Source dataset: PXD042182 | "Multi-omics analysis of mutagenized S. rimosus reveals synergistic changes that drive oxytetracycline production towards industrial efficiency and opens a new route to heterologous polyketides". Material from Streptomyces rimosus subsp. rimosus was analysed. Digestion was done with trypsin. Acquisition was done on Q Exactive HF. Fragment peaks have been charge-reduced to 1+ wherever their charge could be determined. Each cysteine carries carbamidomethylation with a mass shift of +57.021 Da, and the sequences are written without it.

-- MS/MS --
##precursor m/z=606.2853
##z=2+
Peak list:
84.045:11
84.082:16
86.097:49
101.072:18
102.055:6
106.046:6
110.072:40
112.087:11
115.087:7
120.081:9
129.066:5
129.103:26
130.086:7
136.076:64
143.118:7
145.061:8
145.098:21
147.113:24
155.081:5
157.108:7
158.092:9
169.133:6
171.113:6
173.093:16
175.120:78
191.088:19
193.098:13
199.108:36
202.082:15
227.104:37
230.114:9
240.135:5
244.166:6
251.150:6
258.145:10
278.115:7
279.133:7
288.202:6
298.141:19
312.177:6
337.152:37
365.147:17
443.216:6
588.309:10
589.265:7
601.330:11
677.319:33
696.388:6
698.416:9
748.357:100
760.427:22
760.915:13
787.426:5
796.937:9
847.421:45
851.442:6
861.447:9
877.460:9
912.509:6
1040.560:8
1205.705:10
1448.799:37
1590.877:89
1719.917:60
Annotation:
- y1 +R, 175.120
- y2 +H, 312.177
- y3 +M, 443.216
- y5 +AY, 677.319
- y6 +A, 748.357
- y7 +V, 847.421
- b2 +SG, 145.061
- b3 +G, 202.082
- b4 +Y, 365.147
- y1-H2O, 157.108
- y1-NH3, 158.092
- a4, 337.152
- int(GGY), 278.115
- immonium H, 110.072
- immonium R-NH3, 112.087
- immonium Y, 136.076
ID: SGGYVAAYMHR (prob. 99%)
Modified residues: none | Formula: C53H78N16O15S | Calculated monoisotopic mass: 1210.5553 Da | Error: +0.6 ppm | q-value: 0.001 | Species: Streptomyces rimosus | Observed mass: 1210.556 Da | Cleavage: one end was not made by the enzyme